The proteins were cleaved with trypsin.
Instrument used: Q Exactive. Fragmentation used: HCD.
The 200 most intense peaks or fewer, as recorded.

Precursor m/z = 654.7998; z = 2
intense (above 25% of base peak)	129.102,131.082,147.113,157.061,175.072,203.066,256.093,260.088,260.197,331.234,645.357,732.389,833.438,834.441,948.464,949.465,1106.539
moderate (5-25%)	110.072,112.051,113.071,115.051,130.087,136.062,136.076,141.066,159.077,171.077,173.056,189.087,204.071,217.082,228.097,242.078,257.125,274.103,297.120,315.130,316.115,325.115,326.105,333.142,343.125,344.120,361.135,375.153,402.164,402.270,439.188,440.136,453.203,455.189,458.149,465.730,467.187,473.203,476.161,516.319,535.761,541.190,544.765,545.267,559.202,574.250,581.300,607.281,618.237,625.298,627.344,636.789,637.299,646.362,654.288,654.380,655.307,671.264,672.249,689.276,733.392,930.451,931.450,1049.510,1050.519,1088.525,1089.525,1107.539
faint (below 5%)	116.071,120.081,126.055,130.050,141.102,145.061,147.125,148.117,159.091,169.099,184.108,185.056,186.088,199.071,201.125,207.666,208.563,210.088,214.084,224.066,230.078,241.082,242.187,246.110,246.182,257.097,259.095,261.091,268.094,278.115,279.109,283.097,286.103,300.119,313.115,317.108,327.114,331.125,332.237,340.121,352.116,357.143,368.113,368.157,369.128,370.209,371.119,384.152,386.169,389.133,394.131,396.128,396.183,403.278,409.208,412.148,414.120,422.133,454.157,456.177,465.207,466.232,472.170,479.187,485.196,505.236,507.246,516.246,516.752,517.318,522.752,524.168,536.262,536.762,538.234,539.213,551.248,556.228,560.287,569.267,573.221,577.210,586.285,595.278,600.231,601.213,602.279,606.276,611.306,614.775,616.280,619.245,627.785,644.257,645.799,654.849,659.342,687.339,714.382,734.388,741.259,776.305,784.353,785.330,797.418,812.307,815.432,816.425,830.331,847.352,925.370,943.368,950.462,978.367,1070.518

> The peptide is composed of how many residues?
A total of 13 residues.

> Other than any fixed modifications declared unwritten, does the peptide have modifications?
No.

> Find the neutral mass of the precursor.
1307.585 Da [(m/z − 1.00728) × 2].

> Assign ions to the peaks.
y1-H2O 129.10, y1-NH3 130.09, int(GT-CO) 131.08, int(GT-H2O) 141.07, int(DG-CO) 145.06, y1 147.11, y1 iso1 148.12, int(GT) 159.08, int(TS-H2O) 171.08, int(DG) 173.06, a2 175.07, b2-H2O 185.06, int(NA) 186.09, int(TS) 189.09, int(TD-H2O) 199.07, b2 203.07, b2 iso1 204.07, int(TD) 217.08, b3-H2O 242.08, y2-H2O 242.19, int(DGT-H2O) 256.09, int(DGT-H2O) iso1 257.10, int(NAA) 257.13, b3 260.09, y2 260.20, b3 iso1 261.09, int(DGT) 274.10, int(ENA-H2O) 297.12, int(SEN-H2O) 313.12, int(ENA) 315.13, int(SEN) 331.13, y3 331.23, y3 iso1 332.24, a4 333.14, b4-H2O 343.13, b4 361.14, int(NAAL) 370.21, int(GTDT) 375.15, int(ENAA) 386.17, int(DGTD) 389.13, int(SENA) 402.16, y4 402.27, y4 iso1 403.28, b5-H2O 458.15, y9-H2O^2 465.73, y9-H2O^2 iso1 466.23, b5 476.16, y5 516.32, y5 iso1 517.32, y11-H2O^2 544.77, y11-H2O^2 iso1 545.27, b6-H2O 559.20, b6 577.21, y12-H2O^2 602.28, y6-H2O 627.34, y6 645.36, precursor-H2O^2 645.80, y6 iso1 646.36, y7-H2O 714.38, y7 732.39, y7 iso1 733.39, y8-H2O 815.43, y8 833.44, y8 iso1 834.44, y9-H2O 930.45, y9-H2O iso1 931.45, y9 948.46, y9 iso1 949.47, y9 iso2 950.46, b10 978.37, y10 1049.51, y10 iso1 1050.52, y11-H2O 1088.53, y11-H2O iso1 1089.53, y11 1106.54, y11 iso1 1107.54

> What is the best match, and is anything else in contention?
SDGTDTSENAALK
Confidence: 0.99

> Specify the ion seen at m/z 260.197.
m/z 260.197 is due to y2, that is, the last 2 residues (LK), charge 1+.

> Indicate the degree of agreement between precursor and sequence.
The theoretical value, m/z 654.7993, yields a relative error of +0.7 ppm.

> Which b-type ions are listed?
b2, b3, b4, b5, b6 and b10.